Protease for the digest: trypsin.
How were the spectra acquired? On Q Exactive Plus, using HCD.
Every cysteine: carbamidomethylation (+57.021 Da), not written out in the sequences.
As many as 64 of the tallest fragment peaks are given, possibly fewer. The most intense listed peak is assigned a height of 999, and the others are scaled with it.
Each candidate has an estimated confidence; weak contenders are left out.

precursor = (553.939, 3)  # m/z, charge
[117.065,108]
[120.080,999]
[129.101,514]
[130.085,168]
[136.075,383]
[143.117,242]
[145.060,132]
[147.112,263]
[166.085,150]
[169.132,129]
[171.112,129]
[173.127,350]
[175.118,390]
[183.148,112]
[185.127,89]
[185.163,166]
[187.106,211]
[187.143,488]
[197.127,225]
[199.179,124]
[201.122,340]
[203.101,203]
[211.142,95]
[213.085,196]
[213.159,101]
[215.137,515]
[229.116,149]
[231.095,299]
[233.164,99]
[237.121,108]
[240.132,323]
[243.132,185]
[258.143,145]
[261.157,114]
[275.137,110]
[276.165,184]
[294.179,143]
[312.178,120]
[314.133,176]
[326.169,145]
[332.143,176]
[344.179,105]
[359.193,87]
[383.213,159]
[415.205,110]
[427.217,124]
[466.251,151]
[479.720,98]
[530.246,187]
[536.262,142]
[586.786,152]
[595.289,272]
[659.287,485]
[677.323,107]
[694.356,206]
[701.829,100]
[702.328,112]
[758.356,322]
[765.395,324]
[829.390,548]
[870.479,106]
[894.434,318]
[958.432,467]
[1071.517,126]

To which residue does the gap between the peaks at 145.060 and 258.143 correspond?
Peak-to-peak difference 113.083; matches leucine or isoleucine (L/I), residue mass 113.084.

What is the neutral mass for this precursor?
1658.795 Da, found by subtracting 1.00728 from the m/z and multiplying the difference by 3.

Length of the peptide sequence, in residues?
The peptide has 15 residues.

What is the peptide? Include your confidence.
* GSLTETLEAVEM(ox)AHR | 99%

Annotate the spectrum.
| m/z | ion |
|---|---|
| 829.390 | y7 |
| 659.287 | y5 |
| 958.432 | y8 |
| 175.118 | y1 |
| 765.395 | y7-CH4SO |
| 240.132 | b3-H2O |
| 758.356 | y6 |
| 894.434 | y8-CH4SO |
| 595.289 | y5-CH4SO |
| 694.356 | y6-CH4SO |
| 530.246 | y4 |
| 332.143 | int TET |
| 314.133 | int TET-H2O |
| 383.213 | y3 |
| 586.786 | y10++ |
| 466.251 | y4-CH4SO |
| 258.143 | b3 |
| 326.169 | int LTE-H2O |
| 536.262 | y9++ |
| 145.060 | b2 |
| 1071.517 | y9 |
| 312.178 | y2 |
| 702.328 | y12++ iso1 |
| 117.065 | a2 |
| 344.179 | int LTE |
| 701.829 | y12++ |
| 479.720 | y8++ |
| 359.193 | b4 |

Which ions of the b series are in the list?
b2, b3 and b4.

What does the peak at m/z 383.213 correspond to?
The ion y3 accounts for m/z 383.213: the last 3 residues (AHR), charge 1+.